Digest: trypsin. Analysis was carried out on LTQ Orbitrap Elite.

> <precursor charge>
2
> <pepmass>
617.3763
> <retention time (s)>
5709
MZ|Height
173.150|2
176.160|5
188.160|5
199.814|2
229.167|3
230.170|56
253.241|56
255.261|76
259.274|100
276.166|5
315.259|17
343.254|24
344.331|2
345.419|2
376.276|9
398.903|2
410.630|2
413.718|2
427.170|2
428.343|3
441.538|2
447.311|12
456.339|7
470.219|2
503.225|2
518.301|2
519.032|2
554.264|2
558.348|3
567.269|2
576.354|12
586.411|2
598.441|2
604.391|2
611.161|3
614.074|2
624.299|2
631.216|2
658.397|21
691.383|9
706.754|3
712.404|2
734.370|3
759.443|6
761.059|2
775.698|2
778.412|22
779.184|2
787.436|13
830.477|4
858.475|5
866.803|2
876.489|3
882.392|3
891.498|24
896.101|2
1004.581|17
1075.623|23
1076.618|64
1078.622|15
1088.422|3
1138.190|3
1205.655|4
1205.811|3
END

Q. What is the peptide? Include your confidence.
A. [TMT6plex]-LLSDEAK[TMT6plex]
Probability correct: 0.99

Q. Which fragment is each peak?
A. {"376.276": "y1", "447.311": "y2", "576.354": "y3", "691.383": "y4", "778.412": "y5", "891.498": "y6", "343.254": "b1", "456.339": "b2", "658.397": "b4", "787.436": "b5", "858.475": "b6", "558.348": "y3-H2O", "315.259": "a1", "428.343": "a2", "759.443": "a5", "830.477": "a6", "230.170": "intact tag"}

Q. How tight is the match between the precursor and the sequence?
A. The m/z should be 617.3764 in theory, so the error is -0.1 ppm.

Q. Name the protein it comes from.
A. Methylmalonyl-CoA epimerase, mitochondrial (MGAL_10B055884, A0A8B6GJD7), residues 175 to 181.